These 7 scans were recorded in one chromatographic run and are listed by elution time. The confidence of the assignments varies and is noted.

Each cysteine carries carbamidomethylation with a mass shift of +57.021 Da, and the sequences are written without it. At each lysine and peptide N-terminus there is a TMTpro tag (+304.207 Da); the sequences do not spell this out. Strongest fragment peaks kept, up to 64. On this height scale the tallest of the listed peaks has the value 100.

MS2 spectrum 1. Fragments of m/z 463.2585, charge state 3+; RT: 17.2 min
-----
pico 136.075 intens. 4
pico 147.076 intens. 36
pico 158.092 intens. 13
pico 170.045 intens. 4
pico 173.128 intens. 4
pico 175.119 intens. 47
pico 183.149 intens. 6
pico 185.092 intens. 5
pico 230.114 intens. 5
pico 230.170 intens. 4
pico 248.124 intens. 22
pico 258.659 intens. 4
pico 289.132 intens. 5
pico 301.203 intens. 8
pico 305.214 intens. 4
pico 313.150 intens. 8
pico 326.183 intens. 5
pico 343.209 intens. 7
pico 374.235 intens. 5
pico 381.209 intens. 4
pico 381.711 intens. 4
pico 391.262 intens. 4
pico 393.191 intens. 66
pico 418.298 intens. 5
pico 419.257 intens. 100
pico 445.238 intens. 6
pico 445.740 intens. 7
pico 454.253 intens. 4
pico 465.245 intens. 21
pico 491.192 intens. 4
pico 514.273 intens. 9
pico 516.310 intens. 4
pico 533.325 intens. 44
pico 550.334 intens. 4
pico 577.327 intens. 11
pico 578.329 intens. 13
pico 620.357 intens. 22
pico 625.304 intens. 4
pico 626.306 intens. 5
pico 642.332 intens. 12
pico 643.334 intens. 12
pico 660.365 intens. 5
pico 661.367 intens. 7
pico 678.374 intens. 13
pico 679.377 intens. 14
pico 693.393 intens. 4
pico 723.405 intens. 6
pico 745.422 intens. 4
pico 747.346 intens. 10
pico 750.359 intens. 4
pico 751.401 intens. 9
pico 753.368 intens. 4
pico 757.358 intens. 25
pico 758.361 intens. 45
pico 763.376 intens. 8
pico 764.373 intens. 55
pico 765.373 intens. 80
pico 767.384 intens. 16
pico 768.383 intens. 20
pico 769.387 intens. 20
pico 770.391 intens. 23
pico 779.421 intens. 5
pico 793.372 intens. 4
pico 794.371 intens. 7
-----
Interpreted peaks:
419.26 b1
175.12 y1
758.36 y7 M+1
757.36 y7
158.09 y1-NH3
643.33 y6 M+1
642.33 y6
514.27 y5
343.21 y3
626.31 y6-NH3 M+1
326.18 y3-NH3
625.30 y6-NH3
305.21 intact tag
391.26 a1
516.31 b2
Peptide call: NPIDQGNPAR with an M+2 precursor
Confidence: high
Calculated monoisotopic mass: 1384.7384 Da
Neutral mass: 1386.754 Da (M+2 peak)
Stretches of unproven order: G6-N7, P8-A9

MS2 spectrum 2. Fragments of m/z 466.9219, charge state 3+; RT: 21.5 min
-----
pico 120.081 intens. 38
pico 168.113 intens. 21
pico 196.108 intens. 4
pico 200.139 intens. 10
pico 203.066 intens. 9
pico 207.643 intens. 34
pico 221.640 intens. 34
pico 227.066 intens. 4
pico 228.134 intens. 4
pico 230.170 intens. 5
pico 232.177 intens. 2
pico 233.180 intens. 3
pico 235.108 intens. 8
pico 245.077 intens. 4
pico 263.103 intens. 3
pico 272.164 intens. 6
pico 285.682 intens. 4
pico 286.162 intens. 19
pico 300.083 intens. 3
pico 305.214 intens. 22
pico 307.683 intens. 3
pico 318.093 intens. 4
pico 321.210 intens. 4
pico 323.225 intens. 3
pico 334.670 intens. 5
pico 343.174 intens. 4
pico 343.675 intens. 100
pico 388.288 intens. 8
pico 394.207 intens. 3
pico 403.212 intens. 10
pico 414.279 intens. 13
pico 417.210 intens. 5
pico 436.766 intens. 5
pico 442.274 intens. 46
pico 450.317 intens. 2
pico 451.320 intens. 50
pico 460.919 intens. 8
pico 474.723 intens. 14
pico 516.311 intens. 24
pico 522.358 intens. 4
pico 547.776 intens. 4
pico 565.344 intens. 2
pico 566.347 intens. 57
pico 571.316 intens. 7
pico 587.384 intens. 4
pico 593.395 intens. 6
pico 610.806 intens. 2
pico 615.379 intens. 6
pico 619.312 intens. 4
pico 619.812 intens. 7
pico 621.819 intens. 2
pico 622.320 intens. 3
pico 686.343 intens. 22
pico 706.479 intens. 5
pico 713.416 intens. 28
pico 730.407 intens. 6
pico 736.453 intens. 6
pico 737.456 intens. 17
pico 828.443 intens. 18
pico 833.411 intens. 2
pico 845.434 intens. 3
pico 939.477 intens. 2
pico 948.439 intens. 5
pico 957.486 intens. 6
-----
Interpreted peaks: no assignments
Peptide call: unassigned
Neutral mass: 1397.744 Da

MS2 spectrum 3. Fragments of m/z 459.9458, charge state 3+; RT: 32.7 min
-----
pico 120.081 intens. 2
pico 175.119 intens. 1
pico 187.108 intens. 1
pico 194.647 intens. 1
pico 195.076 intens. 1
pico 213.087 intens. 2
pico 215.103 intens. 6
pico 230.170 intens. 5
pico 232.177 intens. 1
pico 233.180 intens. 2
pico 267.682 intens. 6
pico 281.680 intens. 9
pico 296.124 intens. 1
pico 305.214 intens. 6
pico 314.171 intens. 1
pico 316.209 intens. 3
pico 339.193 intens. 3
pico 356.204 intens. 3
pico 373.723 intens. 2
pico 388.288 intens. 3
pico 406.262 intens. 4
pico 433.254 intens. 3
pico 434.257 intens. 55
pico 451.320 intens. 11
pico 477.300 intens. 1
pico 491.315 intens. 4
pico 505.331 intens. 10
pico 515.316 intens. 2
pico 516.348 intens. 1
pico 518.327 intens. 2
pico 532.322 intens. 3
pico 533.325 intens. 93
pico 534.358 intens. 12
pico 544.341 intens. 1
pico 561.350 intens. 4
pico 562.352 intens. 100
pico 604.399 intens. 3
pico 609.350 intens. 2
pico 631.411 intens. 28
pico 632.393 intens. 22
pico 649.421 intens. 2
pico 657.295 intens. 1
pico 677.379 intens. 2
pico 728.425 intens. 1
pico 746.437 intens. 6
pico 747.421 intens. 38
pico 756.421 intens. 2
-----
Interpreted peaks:
533.33 b2
434.26 b1
747.42 b4
631.41 y3
632.39 b3
534.36 y2
451.32 y1
505.33 a2
267.68 y2^2
746.44 y4
305.21 intact tag
215.10 VD internal
406.26 a1
604.40 a3
316.21 y3^2
515.32 b2-H2O
213.09 DP internal
373.72 y4^2
516.35 y2-H2O
728.43 y4-H2O
314.17 VVD internal
296.12 DPT[Dehydrated] internal
187.11 VD-CO internal
Peptide call: EVVDPT[Dehydrated]K
Confidence: high
Calculated monoisotopic mass: 1376.8161 Da
Error: -0.4 ppm
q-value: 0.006
Neutral mass: 1376.816 Da
Stretches of unproven order: none

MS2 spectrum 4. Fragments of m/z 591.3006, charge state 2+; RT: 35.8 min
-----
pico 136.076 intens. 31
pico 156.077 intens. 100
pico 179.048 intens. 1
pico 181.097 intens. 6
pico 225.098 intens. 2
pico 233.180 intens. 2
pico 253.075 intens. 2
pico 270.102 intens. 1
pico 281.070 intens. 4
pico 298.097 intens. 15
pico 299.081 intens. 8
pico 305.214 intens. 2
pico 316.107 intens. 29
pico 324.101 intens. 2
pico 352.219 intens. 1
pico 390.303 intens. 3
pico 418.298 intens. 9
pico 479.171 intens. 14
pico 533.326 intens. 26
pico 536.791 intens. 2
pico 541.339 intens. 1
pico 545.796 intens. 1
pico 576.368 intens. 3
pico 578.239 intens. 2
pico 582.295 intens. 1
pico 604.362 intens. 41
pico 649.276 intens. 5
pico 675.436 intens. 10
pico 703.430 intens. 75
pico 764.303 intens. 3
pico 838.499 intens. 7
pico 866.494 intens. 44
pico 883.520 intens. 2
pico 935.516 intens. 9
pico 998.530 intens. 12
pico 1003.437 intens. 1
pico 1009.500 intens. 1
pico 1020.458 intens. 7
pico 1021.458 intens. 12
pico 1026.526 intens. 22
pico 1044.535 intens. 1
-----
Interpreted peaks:
156.08 y1
703.43 b4
866.49 b5
604.36 b3
136.08 Imm-Y
316.11 y2
533.33 b2
1026.53 b6
298.10 y2-H2O
479.17 y3
998.53 a6
675.44 a4
418.30 b1
838.50 a5
649.28 y5
576.37 a3
390.30 a1
764.30 y6
305.21 intact tag
324.10 YC internal
578.24 y4
582.30 prec-H2O^2
Peptide call: IDAVYCH
Confidence: very high
Calculated monoisotopic mass: 1180.5871 Da
Error: -0.4 ppm
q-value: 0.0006
Neutral mass: 1180.587 Da
Termini: one end was not made by the enzyme
Stretches of unproven order: none

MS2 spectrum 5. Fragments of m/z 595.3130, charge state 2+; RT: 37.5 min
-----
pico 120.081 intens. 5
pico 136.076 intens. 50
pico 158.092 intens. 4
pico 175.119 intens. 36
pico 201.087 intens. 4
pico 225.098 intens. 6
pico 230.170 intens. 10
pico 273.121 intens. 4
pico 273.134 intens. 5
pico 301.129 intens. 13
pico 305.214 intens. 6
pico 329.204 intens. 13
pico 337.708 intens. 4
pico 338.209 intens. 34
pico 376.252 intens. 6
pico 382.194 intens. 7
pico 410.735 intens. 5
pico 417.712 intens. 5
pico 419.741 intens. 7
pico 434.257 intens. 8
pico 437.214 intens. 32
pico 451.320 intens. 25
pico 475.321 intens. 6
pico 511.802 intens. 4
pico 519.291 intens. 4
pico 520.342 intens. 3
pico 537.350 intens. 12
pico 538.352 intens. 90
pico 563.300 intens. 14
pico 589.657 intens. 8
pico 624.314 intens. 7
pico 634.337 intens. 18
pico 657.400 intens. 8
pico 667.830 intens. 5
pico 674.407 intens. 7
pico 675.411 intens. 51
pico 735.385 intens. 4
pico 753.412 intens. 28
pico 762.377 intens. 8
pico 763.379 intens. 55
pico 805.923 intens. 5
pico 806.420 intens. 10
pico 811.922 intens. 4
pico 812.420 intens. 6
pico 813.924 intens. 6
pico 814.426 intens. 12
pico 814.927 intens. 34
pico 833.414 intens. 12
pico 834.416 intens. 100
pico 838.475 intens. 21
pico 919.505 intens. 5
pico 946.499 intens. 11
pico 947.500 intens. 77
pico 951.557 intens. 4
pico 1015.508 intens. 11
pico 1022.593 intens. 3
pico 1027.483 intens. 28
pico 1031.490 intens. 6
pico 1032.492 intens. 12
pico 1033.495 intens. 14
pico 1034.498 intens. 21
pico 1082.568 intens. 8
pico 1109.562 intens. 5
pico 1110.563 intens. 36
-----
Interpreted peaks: no assignments
Peptide call: no peptide assigned
Neutral mass: 1188.611 Da

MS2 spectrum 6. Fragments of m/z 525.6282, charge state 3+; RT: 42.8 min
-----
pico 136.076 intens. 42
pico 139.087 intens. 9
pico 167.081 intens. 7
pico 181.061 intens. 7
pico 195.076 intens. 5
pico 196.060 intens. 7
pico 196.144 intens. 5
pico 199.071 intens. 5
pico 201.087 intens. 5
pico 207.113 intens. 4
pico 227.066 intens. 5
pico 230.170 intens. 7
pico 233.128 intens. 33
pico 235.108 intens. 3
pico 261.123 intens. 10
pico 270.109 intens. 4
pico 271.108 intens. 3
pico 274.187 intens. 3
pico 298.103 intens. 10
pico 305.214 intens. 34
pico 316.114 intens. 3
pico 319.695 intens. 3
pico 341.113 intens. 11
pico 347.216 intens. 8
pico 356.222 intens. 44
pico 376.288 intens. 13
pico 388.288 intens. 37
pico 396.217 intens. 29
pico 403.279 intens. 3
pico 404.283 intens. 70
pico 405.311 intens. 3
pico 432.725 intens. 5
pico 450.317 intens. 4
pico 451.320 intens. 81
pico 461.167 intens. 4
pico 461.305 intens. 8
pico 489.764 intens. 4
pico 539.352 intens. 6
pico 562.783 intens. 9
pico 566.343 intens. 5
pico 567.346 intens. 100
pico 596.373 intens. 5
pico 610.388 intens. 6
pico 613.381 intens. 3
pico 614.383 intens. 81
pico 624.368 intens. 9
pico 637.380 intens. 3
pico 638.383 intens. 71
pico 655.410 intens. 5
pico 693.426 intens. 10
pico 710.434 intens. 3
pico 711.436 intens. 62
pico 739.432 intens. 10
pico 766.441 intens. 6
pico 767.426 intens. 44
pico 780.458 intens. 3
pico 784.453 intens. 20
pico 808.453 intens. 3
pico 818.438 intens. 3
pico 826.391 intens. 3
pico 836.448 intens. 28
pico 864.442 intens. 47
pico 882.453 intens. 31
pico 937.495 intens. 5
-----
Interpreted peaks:
567.35 b2
614.38 y2
451.32 y1
638.38 b3
404.28 b1
711.44 y3
864.44 b5
767.43 b4
356.22 y3^2
136.08 Imm-Y
305.21 intact tag
233.13 PY-CO internal
396.22 y4-NH3^2
836.45 a5
376.29 a1
298.10 AED[Dehydrated] internal
261.12 PY internal
739.43 a4
693.43 y3-H2O
167.08 D[Dehydrated]P-CO internal
539.35 a2
610.39 a3
199.07 ED[Dehydrated]-CO internal
195.08 D[Dehydrated]P internal
937.50 y5
596.37 y2-H2O
201.09 AE internal
227.07 ED[Dehydrated] internal
461.17 YAED[Dehydrated] internal
207.11 YA-CO internal
235.11 YA internal
808.45 y4
Peptide call: VYAED[Dehydrated]PYK
Confidence: high
Calculated monoisotopic mass: 1573.8637 Da
Error: -0.6 ppm
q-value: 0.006
Neutral mass: 1573.863 Da
Stretches of unproven order: none

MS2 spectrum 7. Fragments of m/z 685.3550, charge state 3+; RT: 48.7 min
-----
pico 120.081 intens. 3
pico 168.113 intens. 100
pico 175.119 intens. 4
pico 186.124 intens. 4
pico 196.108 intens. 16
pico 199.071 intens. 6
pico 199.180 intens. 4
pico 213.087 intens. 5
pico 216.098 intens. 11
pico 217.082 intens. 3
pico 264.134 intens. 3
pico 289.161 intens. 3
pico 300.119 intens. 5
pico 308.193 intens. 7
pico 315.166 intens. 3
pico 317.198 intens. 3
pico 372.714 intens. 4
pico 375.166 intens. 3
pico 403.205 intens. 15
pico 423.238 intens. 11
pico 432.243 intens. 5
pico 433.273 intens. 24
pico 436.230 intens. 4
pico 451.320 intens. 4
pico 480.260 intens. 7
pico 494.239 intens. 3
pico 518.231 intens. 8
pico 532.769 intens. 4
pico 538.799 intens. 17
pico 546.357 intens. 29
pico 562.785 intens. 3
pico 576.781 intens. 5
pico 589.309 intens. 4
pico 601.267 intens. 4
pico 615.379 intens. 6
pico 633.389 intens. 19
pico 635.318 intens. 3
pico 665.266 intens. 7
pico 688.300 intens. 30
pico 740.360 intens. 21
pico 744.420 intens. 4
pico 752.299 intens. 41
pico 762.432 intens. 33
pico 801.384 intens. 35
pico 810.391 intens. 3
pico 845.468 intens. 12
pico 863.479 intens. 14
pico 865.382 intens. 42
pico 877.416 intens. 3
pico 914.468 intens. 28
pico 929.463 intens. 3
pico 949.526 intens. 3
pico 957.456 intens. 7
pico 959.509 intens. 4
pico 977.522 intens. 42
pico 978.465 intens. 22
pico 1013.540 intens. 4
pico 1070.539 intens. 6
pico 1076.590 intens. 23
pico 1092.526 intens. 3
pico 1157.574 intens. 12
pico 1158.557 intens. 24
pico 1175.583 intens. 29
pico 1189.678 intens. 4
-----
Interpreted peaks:
865.38 y7
977.52 b6
752.30 y6
801.38 y7-CH4SO
762.43 b4
688.30 y6-CH4SO
546.36 b2
914.47 y8-CH4SO
433.27 b1
1076.59 b7
978.47 y8
633.39 b3
403.21 y3
863.48 b5
845.47 b5-H2O
216.10 TN internal
518.23 y4
665.27 y5
615.38 b3-H2O
199.07 SE-H2O internal
175.12 y1
601.27 y5-CH4SO
1189.68 b8
744.42 b4-H2O
959.51 b6-H2O
1013.54 y9-CH4SO
217.08 SE internal
315.17 TNV internal
949.53 a6
289.16 y2
Peptide call: QISETNVILSM[Oxidation]DNNR
Confidence: very high
Calculated monoisotopic mass: 2053.0435 Da
Error: -0.1 ppm
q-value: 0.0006
Neutral mass: 2053.043 Da
Termini: one end was not made by the enzyme
Stretches of unproven order: none

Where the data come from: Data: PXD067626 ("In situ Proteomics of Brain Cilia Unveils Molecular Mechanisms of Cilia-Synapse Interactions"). Biological source: Mus musculus. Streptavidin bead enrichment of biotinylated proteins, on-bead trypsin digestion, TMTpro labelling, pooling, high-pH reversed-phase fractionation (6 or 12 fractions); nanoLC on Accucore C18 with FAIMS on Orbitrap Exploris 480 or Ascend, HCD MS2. The digest was prepared with trypsin. Fragmentation was done with HCD.